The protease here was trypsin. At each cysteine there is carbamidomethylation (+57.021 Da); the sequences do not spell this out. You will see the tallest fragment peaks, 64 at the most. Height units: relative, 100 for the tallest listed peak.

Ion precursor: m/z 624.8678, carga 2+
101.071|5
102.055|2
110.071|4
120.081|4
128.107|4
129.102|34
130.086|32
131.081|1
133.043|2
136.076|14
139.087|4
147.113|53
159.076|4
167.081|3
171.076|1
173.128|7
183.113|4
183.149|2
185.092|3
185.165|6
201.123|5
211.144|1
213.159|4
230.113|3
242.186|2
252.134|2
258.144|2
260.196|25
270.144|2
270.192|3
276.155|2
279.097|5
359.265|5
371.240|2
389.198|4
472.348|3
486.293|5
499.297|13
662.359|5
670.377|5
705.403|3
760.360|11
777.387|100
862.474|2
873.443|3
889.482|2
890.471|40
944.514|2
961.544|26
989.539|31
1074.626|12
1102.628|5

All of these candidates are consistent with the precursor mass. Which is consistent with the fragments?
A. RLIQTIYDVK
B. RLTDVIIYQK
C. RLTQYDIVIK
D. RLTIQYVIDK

Option C: RLTQYDIVIK. Match counts for b and y ions: 3 for A, 4 for B, 13 for C and 4 for D.

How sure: 99%
Fragment ions: {"101.071": "imm(Q)", "129.102": "y1-H2O", "130.086": "y1-NH3", "136.076": "imm(Y)", "147.113": "y1", "185.165": "IV-CO internal", "213.159": "IV internal", "230.113": "TQ internal", "242.186": "y2-H2O", "260.196": "y2", "270.192": "b2", "279.097": "YD internal", "359.265": "y3", "371.240": "b3", "389.198": "b6^2", "472.348": "y4", "499.297": "b4", "662.359": "b5", "760.360": "b6-NH3", "777.387": "b6", "862.474": "a7", "873.443": "b7-NH3", "890.471": "b7", "961.544": "a8", "989.539": "b8", "1074.626": "y9-H2O", "1102.628": "b9"}